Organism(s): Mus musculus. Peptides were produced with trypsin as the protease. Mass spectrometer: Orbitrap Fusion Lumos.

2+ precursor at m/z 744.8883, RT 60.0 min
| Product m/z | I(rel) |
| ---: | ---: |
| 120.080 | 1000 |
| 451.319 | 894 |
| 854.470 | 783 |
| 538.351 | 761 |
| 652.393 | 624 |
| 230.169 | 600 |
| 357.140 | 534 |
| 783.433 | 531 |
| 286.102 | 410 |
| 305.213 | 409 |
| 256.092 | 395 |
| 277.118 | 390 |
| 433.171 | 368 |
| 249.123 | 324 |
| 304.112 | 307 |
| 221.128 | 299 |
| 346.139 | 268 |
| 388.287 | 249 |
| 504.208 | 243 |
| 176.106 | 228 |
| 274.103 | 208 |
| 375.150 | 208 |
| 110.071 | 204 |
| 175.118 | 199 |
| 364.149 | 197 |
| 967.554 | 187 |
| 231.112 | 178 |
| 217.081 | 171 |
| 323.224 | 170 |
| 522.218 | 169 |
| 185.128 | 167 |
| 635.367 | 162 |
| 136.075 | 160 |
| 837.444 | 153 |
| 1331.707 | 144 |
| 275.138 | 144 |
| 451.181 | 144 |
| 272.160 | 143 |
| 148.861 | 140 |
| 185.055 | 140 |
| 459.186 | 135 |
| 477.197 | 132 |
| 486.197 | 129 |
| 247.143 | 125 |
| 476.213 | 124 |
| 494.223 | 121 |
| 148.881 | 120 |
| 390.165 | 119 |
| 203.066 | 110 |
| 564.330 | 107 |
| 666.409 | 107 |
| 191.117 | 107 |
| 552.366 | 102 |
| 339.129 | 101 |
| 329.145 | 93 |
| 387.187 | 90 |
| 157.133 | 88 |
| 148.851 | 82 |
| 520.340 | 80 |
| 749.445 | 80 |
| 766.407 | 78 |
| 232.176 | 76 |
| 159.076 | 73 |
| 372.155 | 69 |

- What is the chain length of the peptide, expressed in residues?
  Residue count: 11.

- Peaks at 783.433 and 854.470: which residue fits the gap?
  Observed 71.037, residue mass 71.037, matched to alanine (A).

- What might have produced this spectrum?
  #1 FTDSAIAMNSK(+304.21) | near certain, 99%

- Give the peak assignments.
  120.080 immonium F, 157.133 AI-CO internal, 159.076 SA internal, 185.055 DS-H2O internal, 185.128 AI internal, 203.066 DS internal, 217.081 TD internal, 221.128 a2+, 231.112 b2-H2O+, 249.123 b2+, 256.092 DSA-H2O internal, 272.160 SAI internal, 274.103 DSA internal, 286.102 TDS-H2O internal, 304.112 TDS internal, 305.213 tag ion, 346.139 b3-H2O+, 364.149 b3+, 375.150 TDSA internal, 387.187 DSAI internal, 433.171 b4-H2O+, 451.181 b4+, 451.319 y1+, 494.223 a5+, 504.208 b5-H2O+, 520.340 y2-H2O+, 522.218 b5+, 538.351 y2+, 635.367 y3-NH3+, 652.393 y3+, 766.407 y4-NH3+, 783.433 y4+, 837.444 y5-NH3+, 854.470 y5+, 967.554 y6+

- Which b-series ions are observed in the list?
  b2, b3, b4 and b5.